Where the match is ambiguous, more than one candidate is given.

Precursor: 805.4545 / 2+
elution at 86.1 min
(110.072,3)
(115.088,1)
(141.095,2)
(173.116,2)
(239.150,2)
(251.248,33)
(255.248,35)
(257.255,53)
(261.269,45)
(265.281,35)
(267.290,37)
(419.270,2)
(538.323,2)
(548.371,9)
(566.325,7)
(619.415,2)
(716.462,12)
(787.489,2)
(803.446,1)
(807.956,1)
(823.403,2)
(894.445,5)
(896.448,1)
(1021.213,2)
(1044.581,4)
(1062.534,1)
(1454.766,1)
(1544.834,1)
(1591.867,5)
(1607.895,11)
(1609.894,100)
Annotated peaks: 548.37 -> y2 | 619.42 -> y3 | 716.46 -> y4 | 1044.58 -> y7 | 566.33 -> b3 | 823.40 -> b5 | 894.45 -> b6 | 1062.53 -> b8 | 1609.89 -> precursor
Suggested sequence: [TMTpro]-GGFPC[Carbamidomethyl]APAPK[TMTpro], fairly high
PTMs: a TMTpro tag on the N-terminus, carbamidomethylation on C5 and a TMTpro tag on K10
Calculated monoisotopic mass: 1608.8943 Da
Matched intensity: 34%
Cleavages seen: 5 of 9
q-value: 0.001
Residues whose order the peaks leave open: G1-F3, P4-C5, P9-K10

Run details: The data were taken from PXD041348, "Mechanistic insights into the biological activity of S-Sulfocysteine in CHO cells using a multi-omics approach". In terms of species, the sample is from Cricetulus griseus. Recorded for this sample: run type: fraction series; strain: CHO-K1 GS; material: cells; extract: tryptic peptides, high pH reversed-phase fraction; fraction: fraction 4. The digest was prepared with trypsin. Data were collected on timsTOF Pro.